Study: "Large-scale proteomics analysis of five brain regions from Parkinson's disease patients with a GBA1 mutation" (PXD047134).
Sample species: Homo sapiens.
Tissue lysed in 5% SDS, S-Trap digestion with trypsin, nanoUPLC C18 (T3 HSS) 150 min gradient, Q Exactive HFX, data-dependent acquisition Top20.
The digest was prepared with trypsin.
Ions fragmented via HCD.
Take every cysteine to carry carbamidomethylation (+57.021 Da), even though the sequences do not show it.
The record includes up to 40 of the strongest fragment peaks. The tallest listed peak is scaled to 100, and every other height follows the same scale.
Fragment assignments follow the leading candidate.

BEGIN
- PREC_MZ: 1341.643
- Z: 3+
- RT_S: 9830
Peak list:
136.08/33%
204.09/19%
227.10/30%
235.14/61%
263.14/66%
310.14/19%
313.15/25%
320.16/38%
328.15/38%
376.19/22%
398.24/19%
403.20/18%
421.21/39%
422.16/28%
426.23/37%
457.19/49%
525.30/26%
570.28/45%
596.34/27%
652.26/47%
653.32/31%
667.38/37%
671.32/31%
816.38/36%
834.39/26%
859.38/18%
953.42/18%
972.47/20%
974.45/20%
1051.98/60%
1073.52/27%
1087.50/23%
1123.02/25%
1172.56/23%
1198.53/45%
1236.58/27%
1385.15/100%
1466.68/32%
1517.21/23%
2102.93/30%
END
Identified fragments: 1385.15 -> y26++, 263.14 -> b2, 235.14 -> a2, 1051.98 -> y19++, 457.19 -> int. PETE, 652.26 -> y5, 1198.53 -> y11, 570.28 -> int. PETEL, 421.21 -> b4, 320.16 -> b3, 328.15 -> int. TPE, 426.23 -> int. PTNI, 136.08 -> imm(Y), 1466.68 -> y27++, 671.32 -> int. PETELT, 2102.93 -> y19, 227.10 -> int. PE, 422.16 -> y3, 1236.58 -> b11-H2O, 1073.52 -> b10-H2O, 596.34 -> int. PTNIVA, 525.30 -> int. PTNIV, 313.15 -> int. PTN, 1123.02 -> y21++, 1517.21 -> y28++, 1172.56 -> y22++, 1087.50 -> y20++, 972.47 -> b9-H2O, 310.14 -> int. TPE-H2O, 398.24 -> int. NIVA, 953.42 -> y8, 403.20 -> b4-H2O, 859.38 -> b8-H2O
Top candidate: VYGTPETELTYPTNIVAAPLAEEEHVSSATSITECDK
How sure: high, 90%
Mods: only the fixed ones
Theoretical neutral mass: 4021.8990 Da
Backbone bonds with an ion: 14 of 36
Protein match: Microtubule-associated protein 1A (MAP1A, P78559)
Protein positions: 801-837
Measured neutral mass: 4021.907 Da